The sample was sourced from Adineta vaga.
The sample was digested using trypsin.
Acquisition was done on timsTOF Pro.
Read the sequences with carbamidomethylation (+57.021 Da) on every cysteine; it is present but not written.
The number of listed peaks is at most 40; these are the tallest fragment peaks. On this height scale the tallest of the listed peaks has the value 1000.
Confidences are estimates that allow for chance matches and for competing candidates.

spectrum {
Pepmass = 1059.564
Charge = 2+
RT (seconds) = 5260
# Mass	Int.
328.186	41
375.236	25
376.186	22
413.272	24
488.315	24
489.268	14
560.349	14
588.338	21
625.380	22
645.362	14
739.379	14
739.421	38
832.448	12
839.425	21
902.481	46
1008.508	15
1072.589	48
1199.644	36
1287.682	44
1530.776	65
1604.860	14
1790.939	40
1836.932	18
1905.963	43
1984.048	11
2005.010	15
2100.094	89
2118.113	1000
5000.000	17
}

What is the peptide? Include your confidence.
LVDLFGWSQGIYNHITVR
Assignment confidence: 99%
Competing matches: -

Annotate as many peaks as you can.
328.186 → b3+
375.236 → y3+
376.186 → internal-DLF
488.315 → y4+
588.338 → b5+
625.380 → y5+
645.362 → b6+
739.421 → y6+
839.425 → y14++
902.481 → y7+
1072.589 → y9+
1287.682 → y11+
1530.776 → y13+
1790.939 → y15+
1905.963 → y16+
2005.010 → y17+
2118.113 → precursor+

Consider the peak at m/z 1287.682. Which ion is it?
The m/z 1287.682 peak is y11+, meaning the last 11 residues (SQGIYNHITVR), charge 1+.

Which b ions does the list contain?
b3, b5 and b6.